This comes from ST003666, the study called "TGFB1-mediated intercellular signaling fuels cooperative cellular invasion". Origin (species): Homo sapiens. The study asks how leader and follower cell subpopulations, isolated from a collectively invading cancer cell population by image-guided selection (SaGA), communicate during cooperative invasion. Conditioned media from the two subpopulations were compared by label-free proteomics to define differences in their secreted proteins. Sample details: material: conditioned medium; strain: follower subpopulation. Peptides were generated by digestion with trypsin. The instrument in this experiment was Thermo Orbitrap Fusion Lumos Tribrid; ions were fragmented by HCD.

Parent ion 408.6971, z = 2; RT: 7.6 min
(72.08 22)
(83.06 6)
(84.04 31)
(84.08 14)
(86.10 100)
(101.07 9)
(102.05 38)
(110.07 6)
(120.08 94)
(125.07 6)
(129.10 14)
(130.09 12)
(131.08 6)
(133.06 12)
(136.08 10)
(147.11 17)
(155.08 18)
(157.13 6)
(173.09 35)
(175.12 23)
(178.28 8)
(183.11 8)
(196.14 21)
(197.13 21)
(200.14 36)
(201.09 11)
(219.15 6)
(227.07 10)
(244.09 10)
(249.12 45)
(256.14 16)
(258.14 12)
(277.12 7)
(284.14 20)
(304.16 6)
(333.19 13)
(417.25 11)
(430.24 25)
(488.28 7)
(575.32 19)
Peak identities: 84.04 is immonium E-H2O | 84.08 is immonium K-NH3 | 102.05 is immonium E | 129.10 is y1-H2O | 130.09 is y1-NH3 | 147.11 is y1 | 173.09 is a2 | 201.09 is b2 | 333.19 is y2 | 430.24 is y3
Rank 1: AEDAPWK
Confidence: 40%
Other contenders: other, probability 60%
Measured neutral mass: 815.380 Da